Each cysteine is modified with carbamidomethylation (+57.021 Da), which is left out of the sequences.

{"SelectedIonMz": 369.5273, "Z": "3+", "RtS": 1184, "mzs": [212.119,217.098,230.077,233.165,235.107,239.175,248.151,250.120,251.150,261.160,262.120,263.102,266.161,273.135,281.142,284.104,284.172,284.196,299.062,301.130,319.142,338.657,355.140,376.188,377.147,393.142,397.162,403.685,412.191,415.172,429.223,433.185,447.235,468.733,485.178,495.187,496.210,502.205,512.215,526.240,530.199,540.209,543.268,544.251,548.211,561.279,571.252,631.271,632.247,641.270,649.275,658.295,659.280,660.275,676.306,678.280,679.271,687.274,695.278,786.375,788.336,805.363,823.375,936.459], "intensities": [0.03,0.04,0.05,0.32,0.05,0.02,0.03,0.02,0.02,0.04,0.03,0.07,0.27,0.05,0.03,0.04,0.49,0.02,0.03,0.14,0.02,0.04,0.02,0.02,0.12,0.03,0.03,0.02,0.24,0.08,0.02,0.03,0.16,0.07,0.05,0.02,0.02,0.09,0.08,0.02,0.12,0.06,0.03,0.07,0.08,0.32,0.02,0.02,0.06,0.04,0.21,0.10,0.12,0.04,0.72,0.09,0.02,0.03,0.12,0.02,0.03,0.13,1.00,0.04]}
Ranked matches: {"VALFDNYHK": "99%"}
PTMs: none; Formula: C52H75N13O14; Calculated mass: 1105.5556 Da; Precursor error: +4.0 ppm; Bonds covered: 6 of 8; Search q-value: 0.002; Species: Galleria mellonella
Ions assigned: 230.077 internal DN; 233.165 internal LF-CO; 235.107 internal FD-CO; 261.160 internal LF; 263.102 internal FD; 266.161 y2-H2O; 273.135 internal YH-CO; 281.142 y4++; 284.172 y2; 284.196 b3; 301.130 internal YH; 338.657 y5++; 376.188 internal LFD; 377.147 internal FDN; 393.142 internal DNY; 412.191 y6++; 415.172 internal NYH; 429.223 y3-H2O; 447.235 y3; 468.733 y7++; 530.199 internal DNYH; 540.209 internal FDNY; 543.268 y4-H2O; 544.251 y4-NH3; 561.279 y4; 658.295 y5-H2O; 659.280 y5-NH3; 676.306 y5; 805.363 y6-H2O; 823.375 y6; 936.459 y7

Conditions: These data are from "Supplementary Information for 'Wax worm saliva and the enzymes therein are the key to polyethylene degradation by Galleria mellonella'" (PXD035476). Species: Galleria mellonella. Enzyme used for proteolysis: trypsin. The spectra were recorded on Q Exactive HF.